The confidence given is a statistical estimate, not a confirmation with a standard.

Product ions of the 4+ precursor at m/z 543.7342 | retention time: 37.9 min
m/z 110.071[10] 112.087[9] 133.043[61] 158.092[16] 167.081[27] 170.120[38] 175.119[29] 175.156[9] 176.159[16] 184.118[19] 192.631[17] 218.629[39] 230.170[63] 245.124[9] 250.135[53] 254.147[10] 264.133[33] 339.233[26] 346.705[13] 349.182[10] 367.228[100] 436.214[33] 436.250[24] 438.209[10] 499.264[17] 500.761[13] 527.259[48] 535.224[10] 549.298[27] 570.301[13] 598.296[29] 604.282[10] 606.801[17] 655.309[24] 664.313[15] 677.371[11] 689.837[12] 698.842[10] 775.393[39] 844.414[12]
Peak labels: y1 +R = 175.119, y3 +SS = 349.182, y4 +S = 436.214, y5 +L = 549.298, y7 +PE = 775.393, b1 +[TMT6plex]-H = 367.228, b1 2+ = 184.118, b2 +C[Carbamidomethyl] = 527.259, b2 2+ = 264.133, b3 +A = 598.296, y1-NH3 = 158.092, y2-NH3 = 245.124, y8-H3PO4 = 844.414, y9-H3PO4 2+ = 500.761, y11-H3PO4 2+ = 606.801, a1 = 339.233, a2 = 499.264, a3 = 570.301, immonium H = 110.071, immonium R-NH3 = 112.087, immonium C(cam) = 133.043, cleaved tag = 230.170
Best hit: [TMT6plex]-HC[Carbamidomethyl]APS[Phospho]PDRS[Phospho]PELSSSR
Certainty: near certain, 99%
Mods: a TMT 6/10/11-plex tag on the N-terminus, carbamidomethylation on C2, phosphorylation on S5 and phosphorylation on S9
Formula: C79[13C]4H137N26[15N]O35P2S
Intensity explained: 65%
Protein's organism: Homo sapiens
Neutral mass: 2170.908 Da

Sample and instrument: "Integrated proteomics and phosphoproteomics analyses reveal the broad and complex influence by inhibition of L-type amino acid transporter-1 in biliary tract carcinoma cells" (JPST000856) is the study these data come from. The sample derives from Homo sapiens. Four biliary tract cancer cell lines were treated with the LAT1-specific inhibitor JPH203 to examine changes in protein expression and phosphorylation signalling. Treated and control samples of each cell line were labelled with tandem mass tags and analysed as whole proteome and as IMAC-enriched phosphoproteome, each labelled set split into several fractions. Sample details: strain: KKU-100; material: biliary tract cancer cells; extract: IMAC phosphopeptide enrichment. The proteins were cleaved with trypsin. The mass spectrometer was Q Exactive.